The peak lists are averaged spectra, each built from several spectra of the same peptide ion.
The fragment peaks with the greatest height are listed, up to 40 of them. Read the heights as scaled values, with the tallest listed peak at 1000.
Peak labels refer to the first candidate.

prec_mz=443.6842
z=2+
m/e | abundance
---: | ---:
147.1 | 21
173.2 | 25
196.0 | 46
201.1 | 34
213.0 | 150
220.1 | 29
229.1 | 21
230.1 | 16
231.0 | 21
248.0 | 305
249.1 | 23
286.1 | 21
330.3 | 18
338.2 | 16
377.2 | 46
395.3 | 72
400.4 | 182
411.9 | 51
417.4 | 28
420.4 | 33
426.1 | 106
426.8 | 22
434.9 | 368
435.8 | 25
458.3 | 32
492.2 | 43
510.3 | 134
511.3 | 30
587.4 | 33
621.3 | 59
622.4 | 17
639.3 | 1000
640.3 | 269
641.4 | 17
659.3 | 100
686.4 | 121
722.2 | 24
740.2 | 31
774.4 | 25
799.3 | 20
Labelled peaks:
| m/z | ion |
|---|---|
| 147.1 | y1 +K |
| 395.3 | y3 +FT |
| 510.3 | y4 +D |
| 639.3 | y5 +E |
| 400.4 | y6++ +C(+57.02) |
| 248.0 | b2 +SC(+57.02) |
| 377.2 | b3 +E |
| 492.2 | b4 +D |
| 740.2 | b6 +FT |
| 722.2 | b6-H2O |
| 220.1 | a2 |
| 434.9 | parent-H2O++ |
| 511.3 | y4 iso1 |
| 640.3 | y5 iso1 |
Best match: SC(+57.02)EDFTK
Reliability: 99%
Formula: C36H55N9O15S
Theoretical neutral mass: 885.3538 Da
Bond coverage: 5 of 6
Organism: Gallus gallus
Stretches of unproven order: F5-T6

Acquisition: The sample originates from Gallus gallus. Precursor fragmentation: CID. Fragments were measured at unit resolution, so match them within 0.5 m/z.